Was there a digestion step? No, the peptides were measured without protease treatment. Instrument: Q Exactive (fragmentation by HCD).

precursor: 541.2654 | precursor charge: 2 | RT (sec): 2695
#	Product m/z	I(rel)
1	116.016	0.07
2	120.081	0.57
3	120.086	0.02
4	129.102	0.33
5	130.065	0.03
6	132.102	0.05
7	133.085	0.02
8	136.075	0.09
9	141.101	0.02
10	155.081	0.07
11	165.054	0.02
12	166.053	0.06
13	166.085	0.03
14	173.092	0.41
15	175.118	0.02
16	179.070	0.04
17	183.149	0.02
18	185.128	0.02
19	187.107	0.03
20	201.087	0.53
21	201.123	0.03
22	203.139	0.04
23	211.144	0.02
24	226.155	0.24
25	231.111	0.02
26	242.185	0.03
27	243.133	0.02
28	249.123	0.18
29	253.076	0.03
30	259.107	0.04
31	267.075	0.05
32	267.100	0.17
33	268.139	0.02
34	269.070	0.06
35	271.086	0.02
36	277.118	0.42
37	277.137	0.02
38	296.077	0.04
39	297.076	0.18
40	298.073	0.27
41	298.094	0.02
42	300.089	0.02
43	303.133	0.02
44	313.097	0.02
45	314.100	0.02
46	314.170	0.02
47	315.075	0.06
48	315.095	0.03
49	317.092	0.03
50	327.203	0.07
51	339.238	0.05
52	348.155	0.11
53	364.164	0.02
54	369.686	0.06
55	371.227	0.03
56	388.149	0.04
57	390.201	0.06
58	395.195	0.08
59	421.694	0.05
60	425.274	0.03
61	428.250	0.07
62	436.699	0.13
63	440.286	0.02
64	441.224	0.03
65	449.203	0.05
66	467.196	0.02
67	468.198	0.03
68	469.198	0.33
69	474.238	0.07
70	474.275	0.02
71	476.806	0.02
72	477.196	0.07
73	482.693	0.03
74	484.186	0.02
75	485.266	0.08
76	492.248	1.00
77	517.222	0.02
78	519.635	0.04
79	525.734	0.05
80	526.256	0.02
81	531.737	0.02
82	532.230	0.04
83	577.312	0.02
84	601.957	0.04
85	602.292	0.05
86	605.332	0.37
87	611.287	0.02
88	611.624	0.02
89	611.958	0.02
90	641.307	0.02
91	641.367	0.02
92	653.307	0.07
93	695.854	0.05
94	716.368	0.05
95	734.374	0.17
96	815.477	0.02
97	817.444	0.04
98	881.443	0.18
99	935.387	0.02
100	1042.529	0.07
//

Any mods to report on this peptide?
Yes. The peptide carries the following: oxidation on M9.

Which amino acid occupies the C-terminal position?
M, methionine.

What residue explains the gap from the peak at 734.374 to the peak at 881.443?
The separation is 147.069, consistent with phenylalanine (F) at residue mass 147.068.

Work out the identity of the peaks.
imm(F)	120.081
y1+	166.053
a2+	173.092
int LP-CO	183.149
b2+	201.087
int LP	211.144
int PK	226.155
int EL	243.133
int EF-CO	249.123
int EF-H2O	259.107
y2+	267.100
int EF	277.118
int PKT	327.203
int LPK	339.238
b3+	348.155
int FEL	390.201
y3+	395.195
y4-CH4SO+	428.250
int LPKT	440.286
y7++	441.224
a4+	449.203
y4-H2O+	474.238
b4+	477.196
y4+	492.248
y5+	605.332
y6-H2O+	716.368
y6+	734.374
y7-CH4SO+	817.444
y7+	881.443

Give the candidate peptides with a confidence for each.
AEFELPKTM(+15.99)
Probability: 0.99

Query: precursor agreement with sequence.
The computed m/z is 541.2654; the error is therefore +0.1 ppm.